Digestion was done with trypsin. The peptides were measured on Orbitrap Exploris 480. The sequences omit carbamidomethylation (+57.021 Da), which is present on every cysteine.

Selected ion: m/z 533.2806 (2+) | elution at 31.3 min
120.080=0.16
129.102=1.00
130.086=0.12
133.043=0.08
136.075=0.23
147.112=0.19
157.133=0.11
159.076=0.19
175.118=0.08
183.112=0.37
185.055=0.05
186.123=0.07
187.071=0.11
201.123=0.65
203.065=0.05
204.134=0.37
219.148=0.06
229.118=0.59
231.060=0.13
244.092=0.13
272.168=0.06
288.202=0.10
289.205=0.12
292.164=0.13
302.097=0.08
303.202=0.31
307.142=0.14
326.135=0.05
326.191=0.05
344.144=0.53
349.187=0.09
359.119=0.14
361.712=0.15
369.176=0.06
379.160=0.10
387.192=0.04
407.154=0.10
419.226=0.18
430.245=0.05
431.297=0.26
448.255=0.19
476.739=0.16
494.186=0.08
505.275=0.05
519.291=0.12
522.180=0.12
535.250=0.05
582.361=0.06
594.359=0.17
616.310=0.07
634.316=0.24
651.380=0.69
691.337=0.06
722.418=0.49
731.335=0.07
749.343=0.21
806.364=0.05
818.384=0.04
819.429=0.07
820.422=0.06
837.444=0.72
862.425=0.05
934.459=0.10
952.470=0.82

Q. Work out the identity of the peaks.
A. 147.112 is y1 +K | 204.134 is y2 +G | 303.202 is y3 +V | 431.297 is y4 +K | 594.359 is y5 +Y | 651.380 is y6 +G | 326.191 is y6(2+) | 722.418 is y7 +A | 361.712 is y7(2+) | 837.444 is y8 +D | 419.226 is y8(2+) | 952.470 is y9 +D | 476.739 is y9(2+) | 229.118 is b2 +LD | 344.144 is b3 +D | 862.425 is b8 | 129.102 is y1-18 | 130.086 is y1-17 | 186.123 is y2-18 | 819.429 is y8-18 | 820.422 is y8-17 | 934.459 is y9-18 | 326.135 is b3-18 | 201.123 is a2 | 159.076 is DA-28 internal | 187.071 is DA internal | 203.065 is DD-28 internal | 231.060 is DD internal | 244.092 is DAG internal | 292.164 is YK internal | 302.097 is DDA internal | 349.187 is GYK internal | 359.119 is DDAG internal | 407.154 is DAGY internal | 448.255 is GYKV internal | 136.075 is Y immonium

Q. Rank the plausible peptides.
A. LDDAGYKVGK
Est. probability: 0.99

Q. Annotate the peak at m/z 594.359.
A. The peak at m/z 594.359 is y5: the last 5 residues (YKVGK), charge 1+.

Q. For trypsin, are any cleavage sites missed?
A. The enzyme failed to cut after K7, giving a count of 1.

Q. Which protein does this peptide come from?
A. ABC-type dipeptide transport system, periplasmic component (Ferpe_0409, H9UAK6), residues 370 to 379.